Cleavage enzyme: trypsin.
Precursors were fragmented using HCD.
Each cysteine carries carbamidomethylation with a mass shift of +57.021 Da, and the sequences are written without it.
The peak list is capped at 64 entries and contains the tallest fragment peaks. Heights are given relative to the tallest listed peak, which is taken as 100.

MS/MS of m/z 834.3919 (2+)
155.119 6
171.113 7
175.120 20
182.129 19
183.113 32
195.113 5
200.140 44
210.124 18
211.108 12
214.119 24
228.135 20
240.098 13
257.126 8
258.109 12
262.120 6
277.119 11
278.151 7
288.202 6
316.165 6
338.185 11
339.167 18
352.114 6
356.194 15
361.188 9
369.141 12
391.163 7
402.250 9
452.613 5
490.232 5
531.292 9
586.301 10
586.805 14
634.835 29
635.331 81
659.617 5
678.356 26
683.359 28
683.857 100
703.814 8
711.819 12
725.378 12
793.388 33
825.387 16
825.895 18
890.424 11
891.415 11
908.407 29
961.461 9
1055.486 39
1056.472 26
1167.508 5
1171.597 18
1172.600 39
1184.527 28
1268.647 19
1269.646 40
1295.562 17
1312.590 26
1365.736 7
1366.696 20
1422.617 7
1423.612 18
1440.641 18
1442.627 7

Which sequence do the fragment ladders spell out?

Precursor at m/z 834.3919 and 2+, hence neutral mass 1666.769 Da.

y series (read from the C-terminus; start 19.018, water plus a proton):
y1 175.120: +156.102 = R
y2 288.202: +113.082 = L/I
y3 402.250: +114.048 = N
y4 531.292: +129.042 = E
y5 678.356: +147.064 = F
y6 793.388: +115.032 = D
y7 908.407: +115.019 = D
y8 1055.486: +147.079 = F
y9 1184.527: +129.041 = E
y10 1312.590: +128.063 = Q
y11 1440.641: +128.051 = Q
From the final y ion to the full peptide (MH+): 227.14 = perhaps A + R, or L/I + N, or Q + V (order unknown)

The b-ion series, read from the N-terminus, with a start of 1.007 (one proton):
b2 228.135: +227.128 = perhaps A + R, or L/I + N, or Q + V (order unknown)
b3 356.194: +128.059 = Q

Combined: [227.128 Da]QQEFDDFENLR. These steps give only the mass of each gap. L stands for leucine or isoleucine, which have the same mass.

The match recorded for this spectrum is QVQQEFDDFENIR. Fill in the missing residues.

227.128: QV, 227.127 by calculation
Total: 1666.759 Da calculated, 1666.769 Da from the precursor.

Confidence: very strong
Ions assigned: a2 at 200.14, y8 at 1055.49, y6 at 793.39, y7 at 908.41, y9 at 1184.53, y10 at 1312.59, y5 at 678.36, b2 at 228.14, y1 at 175.12, precursor-18(2+) M+1 at 825.90, b2-18 at 210.12, y11 at 1440.64, y11-17 at 1423.61, b3-17 at 339.17, y10-17 at 1295.56, precursor-18(2+) at 825.39, b3 at 356.19, y11-18(2+) at 711.82, b2-17 at 211.11, b3-18 at 338.19, y3 at 402.25, y4 at 531.29, y11-18 at 1422.62, FEN internal at 391.16, y2 at 288.20, y9-17 at 1167.51